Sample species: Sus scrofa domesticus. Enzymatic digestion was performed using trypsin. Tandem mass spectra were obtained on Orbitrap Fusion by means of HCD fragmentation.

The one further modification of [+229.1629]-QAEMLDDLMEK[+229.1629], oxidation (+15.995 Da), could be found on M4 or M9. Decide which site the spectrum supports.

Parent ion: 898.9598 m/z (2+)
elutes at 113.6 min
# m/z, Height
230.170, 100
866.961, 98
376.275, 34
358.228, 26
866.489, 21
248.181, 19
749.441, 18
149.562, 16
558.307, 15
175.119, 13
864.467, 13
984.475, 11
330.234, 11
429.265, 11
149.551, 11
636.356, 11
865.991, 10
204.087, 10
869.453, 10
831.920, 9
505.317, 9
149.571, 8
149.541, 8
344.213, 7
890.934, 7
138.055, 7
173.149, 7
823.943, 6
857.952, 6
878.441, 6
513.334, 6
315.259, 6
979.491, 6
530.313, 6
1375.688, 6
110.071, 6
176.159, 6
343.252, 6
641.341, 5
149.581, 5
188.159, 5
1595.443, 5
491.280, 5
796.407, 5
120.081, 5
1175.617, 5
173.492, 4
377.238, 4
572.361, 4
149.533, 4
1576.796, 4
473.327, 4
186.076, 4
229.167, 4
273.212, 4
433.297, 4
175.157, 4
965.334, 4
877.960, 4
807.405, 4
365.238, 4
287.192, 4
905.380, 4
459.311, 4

What is seen for y3 at 636.356, y4 at 749.441 and y5 at 864.467 fits M4 and does not fit M9. With the modification at M4, the peptide reads [+229.1629]-QAEM[+15.9949]LDDLMEK[+229.1629].

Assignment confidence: 99%
Matched peaks: cleaved tag = 230.170 | precursor-64(2+) = 866.961 | y1 = 376.275 | b1 = 358.228 | y4 = 749.441 | b3 = 558.307 | y5 = 864.467 | b7-64 = 984.475 | a1 = 330.234 | b2 = 429.265 | y3 = 636.356 | b6-64 = 869.453 | y2 = 505.317 | y6 = 979.491 | a3 = 530.313 | y10-64 = 1375.688 | b4-64 = 641.341 | y8-64 = 1175.617